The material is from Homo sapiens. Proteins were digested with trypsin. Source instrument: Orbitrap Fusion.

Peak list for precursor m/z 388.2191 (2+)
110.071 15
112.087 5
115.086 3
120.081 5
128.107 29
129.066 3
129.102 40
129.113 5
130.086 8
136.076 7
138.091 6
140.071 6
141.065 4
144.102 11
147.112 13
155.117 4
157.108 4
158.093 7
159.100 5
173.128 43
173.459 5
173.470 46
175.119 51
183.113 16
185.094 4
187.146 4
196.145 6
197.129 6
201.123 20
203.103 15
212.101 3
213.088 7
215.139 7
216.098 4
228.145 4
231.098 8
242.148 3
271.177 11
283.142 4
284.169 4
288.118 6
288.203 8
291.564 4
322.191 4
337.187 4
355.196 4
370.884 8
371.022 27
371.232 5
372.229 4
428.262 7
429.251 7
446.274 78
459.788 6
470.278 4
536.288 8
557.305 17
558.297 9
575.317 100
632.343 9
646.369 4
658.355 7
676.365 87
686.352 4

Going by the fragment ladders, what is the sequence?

Converting the precursor at m/z 388.2191 (2+) to neutral mass gives 774.424 Da.

For the y series, read from the C-terminus and start from water plus a proton (19.018):
y1 175.119: +156.101 = R
y2 288.203: +113.084 = L/I
y4 446.274: +158.071 = tentatively A + S, or G + T, order unknown
y5 575.317: +129.043 = E
y6 676.365: +101.048 = T
From: last y ion; to: whole peptide (MH+); difference: 99.07 = V

Sequence with mass gaps: VTE{158.071}LR. Each L may be isoleucine.

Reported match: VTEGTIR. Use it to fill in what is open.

GT weighs 158.069, for the gap of 158.071.
Whole peptide: calculated 774.424 Da, measured 774.424.

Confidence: 0.99
Peaks accounted for: y5 at 575.32 | y6 at 676.37 | y4 at 446.27 | y1 at 175.12 | a2 at 173.13 | b2 at 201.12 | y5-H2O at 557.31 | b2-H2O at 183.11 | int(TE-CO) at 203.10 | y2-NH3 at 271.18 | y5-NH3 at 558.30 | int(TE) at 231.10 | y2 at 288.20 | int(TE-H2O) at 213.09 | int(TI) at 215.14 | y1-NH3 at 158.09 | y6-H2O at 658.36 | y4-H2O at 428.26 | y4-NH3 at 429.25 | int(TEG) at 288.12 | int(TI-H2O) at 197.13 | imm. R at 129.11 | imm. R-NH3 at 112.09 | y3-NH3 at 372.23 | int(TI-CO) at 187.15 | y1-H2O at 157.11